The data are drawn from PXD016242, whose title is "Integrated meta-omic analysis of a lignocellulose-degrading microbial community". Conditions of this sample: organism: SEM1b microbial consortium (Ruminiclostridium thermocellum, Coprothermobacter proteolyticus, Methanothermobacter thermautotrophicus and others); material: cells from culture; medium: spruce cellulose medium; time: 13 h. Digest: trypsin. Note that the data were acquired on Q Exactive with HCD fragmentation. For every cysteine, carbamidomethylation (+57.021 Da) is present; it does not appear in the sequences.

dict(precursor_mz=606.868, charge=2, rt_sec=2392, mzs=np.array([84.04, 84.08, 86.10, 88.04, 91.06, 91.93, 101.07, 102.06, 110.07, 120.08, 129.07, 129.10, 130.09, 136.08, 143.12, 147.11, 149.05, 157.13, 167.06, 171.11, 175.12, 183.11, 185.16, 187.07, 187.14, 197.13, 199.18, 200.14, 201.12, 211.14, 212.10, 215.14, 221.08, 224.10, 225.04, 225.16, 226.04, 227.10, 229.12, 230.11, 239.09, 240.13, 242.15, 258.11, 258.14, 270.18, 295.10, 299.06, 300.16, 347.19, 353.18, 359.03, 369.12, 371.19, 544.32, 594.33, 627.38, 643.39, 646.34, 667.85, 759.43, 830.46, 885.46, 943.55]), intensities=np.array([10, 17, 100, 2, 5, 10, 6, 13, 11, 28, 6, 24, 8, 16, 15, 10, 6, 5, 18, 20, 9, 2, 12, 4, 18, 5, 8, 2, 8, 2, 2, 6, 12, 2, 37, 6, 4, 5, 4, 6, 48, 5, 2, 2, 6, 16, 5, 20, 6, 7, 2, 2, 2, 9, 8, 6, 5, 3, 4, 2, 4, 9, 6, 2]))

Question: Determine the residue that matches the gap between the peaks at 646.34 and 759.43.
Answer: The distance between the peaks is 113.09, which fits the residue mass of leucine or isoleucine (L/I), 113.08.

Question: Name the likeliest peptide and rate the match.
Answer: GLVIALN[Deamidated]AIAEK
Conf.: 95%

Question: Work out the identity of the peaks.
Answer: 84.04 -> imm. E-H2O, 84.08 -> imm. K-NH3, 86.10 -> imm. L/I, 102.06 -> imm. E, 129.10 -> y1-H2O, 130.09 -> y1-NH3, 143.12 -> a2, 147.11 -> y1, 171.11 -> b2, 258.14 -> y2-H2O, 270.18 -> b3, 300.16 -> int ALN[Deamidated], 347.19 -> y3, 371.19 -> int ALN[Deamidated]A, 646.34 -> y6, 759.43 -> y7, 830.46 -> y8, 943.55 -> y9

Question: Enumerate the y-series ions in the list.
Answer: y1, y3, y6, y7, y8 and y9.

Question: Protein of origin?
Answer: Large ribosomal subunit protein uL10 (rplJ, A3DIZ2, Acetivibrio thermocellus), residues 162 to 173.

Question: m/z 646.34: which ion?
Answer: m/z 646.34 is y6: the last 6 residues (NAIAEK), charge 1+.